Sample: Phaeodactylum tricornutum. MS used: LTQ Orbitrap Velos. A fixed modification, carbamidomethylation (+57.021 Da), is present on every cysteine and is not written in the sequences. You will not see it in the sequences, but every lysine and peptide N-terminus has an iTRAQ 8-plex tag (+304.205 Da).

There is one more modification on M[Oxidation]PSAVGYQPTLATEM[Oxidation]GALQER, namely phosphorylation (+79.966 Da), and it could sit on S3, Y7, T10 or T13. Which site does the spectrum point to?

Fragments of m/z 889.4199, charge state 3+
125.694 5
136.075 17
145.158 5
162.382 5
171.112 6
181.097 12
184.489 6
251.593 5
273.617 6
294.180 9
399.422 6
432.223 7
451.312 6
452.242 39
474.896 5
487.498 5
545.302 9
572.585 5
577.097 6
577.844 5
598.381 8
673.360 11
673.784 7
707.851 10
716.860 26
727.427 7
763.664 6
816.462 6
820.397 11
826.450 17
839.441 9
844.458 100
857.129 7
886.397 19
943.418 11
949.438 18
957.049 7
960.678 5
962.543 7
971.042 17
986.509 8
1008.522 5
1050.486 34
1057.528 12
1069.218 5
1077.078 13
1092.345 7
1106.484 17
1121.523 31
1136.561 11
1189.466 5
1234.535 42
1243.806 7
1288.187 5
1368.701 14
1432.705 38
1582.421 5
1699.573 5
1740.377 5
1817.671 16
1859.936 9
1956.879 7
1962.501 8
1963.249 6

Ion evidence (b_5 at 886.397 and b_6 at 943.418) fits S3, not Y7. Ion(s) y_13^2 at 716.860, b_5 at 886.397 and b_8 at 1234.535: match for S3, no match for T10. The modification must be on S3, not on T13, to fit y_13^2 at 716.860, y_10 at 1121.523 and b_8 at 1234.535. The peptide is M[Oxidation]PS[Phospho]AVGYQPTLATEM[Oxidation]GALQER, with the modification on S3.

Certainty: very high
Peak assignments: 136.075 = Imm-Y; 171.112 = int(AV); 432.223 = y_3; 452.242 = b_1; 545.302 = y_4; 673.360 = y_6; 707.851 = y_13-H2O^2; 716.860 = y_13^2; 820.397 = y_7; 886.397 = b_5; 943.418 = b_6; 949.438 = y_8; 1008.522 = b_7-H3PO4; 1050.486 = y_9; 1057.528 = y_10-CH4SO; 1106.484 = b_7; 1121.523 = y_10; 1136.561 = b_8-H3PO4; 1234.535 = b_8; 1368.701 = y_13-CH4SO